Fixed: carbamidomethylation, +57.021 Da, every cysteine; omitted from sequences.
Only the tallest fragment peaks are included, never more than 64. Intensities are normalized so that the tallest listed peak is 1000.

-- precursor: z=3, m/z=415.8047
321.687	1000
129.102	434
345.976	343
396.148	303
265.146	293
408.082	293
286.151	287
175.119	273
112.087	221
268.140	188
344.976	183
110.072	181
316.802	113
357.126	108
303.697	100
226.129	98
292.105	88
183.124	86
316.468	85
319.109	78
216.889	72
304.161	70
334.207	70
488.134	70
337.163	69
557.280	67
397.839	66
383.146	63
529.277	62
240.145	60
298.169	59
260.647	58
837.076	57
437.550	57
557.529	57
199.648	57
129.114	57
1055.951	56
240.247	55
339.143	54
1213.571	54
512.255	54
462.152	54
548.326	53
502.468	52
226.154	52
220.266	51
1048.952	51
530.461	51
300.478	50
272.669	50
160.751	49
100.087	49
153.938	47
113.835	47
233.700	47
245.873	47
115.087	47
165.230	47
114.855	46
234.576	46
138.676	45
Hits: none found

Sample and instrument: Species sampled: Homo sapiens. The sample: material: cultured cells (cell line). The instrument in this experiment was Q Exactive HF.